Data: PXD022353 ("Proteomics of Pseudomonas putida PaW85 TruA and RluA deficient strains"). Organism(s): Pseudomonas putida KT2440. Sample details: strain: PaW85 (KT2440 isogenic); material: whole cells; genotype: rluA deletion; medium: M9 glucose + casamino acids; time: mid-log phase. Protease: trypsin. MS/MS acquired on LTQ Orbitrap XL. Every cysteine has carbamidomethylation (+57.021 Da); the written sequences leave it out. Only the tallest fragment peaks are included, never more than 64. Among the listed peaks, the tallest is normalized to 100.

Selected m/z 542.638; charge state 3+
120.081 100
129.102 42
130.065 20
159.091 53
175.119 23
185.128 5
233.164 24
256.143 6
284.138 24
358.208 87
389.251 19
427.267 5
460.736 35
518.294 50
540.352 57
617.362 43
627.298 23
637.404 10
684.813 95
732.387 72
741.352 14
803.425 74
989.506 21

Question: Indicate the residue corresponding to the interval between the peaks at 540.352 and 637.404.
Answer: The residue matching the gap of 97.052 is proline (P), residue mass 97.053.

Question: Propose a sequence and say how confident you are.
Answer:
1. NKIALPWADVETLR - firm, 99%

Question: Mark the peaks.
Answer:
159.091,Imm-W
175.119,y1
185.128,internal IA
256.143,internal PW-CO
284.138,internal PW
389.251,y3
427.267,b4
518.294,y4
540.352,b5
617.362,y5
637.404,b6
732.387,y6
803.425,y7
989.506,y8

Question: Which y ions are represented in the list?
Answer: y1, y3, y4, y5, y6, y7 and y8.

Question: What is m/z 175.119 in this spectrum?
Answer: m/z 175.119 corresponds to y1, i.e. the last residue (R), charge 1+.

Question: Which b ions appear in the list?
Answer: b4, b5 and b6.

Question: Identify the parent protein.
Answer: Adenine deaminase (PP_0591, Q88QA3), residues 33 to 46.